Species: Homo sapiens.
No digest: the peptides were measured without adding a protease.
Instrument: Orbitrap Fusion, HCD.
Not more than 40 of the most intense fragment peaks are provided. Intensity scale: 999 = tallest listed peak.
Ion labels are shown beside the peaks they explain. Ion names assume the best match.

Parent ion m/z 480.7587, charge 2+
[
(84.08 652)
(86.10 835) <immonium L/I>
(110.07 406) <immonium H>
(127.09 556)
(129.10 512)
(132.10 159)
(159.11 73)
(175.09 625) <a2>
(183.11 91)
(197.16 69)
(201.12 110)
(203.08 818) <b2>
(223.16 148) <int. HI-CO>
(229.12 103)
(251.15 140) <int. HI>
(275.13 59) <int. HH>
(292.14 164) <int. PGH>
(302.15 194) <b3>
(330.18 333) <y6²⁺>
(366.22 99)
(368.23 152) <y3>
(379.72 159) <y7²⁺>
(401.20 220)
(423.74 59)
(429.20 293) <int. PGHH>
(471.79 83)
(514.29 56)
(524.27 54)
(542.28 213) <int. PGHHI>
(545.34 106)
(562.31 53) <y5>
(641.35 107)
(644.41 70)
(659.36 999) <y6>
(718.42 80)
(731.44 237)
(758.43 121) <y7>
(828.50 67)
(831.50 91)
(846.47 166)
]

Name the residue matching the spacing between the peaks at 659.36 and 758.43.
Here the gap is 99.07, a match for valine (V) with its residue mass of 99.07.

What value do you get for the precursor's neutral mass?
959.503 Da, calculated as (m/z − 1.00728) × 2.

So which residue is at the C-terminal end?
The residue is valine (V).

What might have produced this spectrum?
AMVPGHHIV - 99%

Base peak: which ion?
m/z 659.36 = y6; the last 6 residues (PGHHIV), charge 1+.

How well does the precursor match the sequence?
The mass error is +1.8 ppm, as the calculated m/z is 480.7578.

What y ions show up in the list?
y3, y5, y6 and y7.

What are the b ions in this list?
b2 and b3.